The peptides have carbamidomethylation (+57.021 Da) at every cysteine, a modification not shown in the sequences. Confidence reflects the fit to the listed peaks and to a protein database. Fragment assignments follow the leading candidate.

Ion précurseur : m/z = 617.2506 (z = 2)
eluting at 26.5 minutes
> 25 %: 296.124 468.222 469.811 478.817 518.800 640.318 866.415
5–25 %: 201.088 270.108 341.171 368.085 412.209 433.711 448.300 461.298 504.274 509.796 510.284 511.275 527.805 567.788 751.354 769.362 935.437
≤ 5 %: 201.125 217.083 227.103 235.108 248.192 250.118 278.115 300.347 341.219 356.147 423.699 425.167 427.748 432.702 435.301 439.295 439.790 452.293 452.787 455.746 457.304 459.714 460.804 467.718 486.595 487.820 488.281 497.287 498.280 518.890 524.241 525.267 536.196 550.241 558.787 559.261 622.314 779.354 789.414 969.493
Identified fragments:
* 201.088 = b2
* 270.108 = b3-H3PO4
* 341.171 = y2
* 356.147 = int(PEE)
* 368.085 = b3
* 412.209 = y3
* 433.711 = y7 2+
* 468.222 = y8-H3PO4 2+
* 511.275 = y4
* 622.314 = y5-H2O
* 640.318 = y5
* 751.354 = y6-H2O
* 769.362 = y6
* 866.415 = y7
* 935.437 = y8-H3PO4
Best hit: AES(+79.97)PEEVACR(+6.02) (prob. 0.99)
Mods: phosphorylation on S3 and a heavy SILAC label on R10 | Molecular formula: C39[13C]6H75N14O22PS | Theoretical neutral mass: 1232.4840 Da | Share of listed intensity explained: 32% | Bonds covered: 7 of 9 | Organism: Homo sapiens | Precursor neutral mass: 1232.487 Da

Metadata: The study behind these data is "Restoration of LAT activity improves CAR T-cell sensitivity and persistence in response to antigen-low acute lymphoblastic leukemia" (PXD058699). In terms of species, the sample is from Homo sapiens. Sample details: strain: Jurkat (CD22BBz CAR clone) co-incubated with NALM6; material: cells; time: 15 min co-incubation; extract: phosphopeptides (TiO2 and Fe-NTA enrichment); fraction: high pH fraction 6. The digestion used trypsin. For these measurements the instrument was Q Exactive HF-X and fragmentation was done by HCD.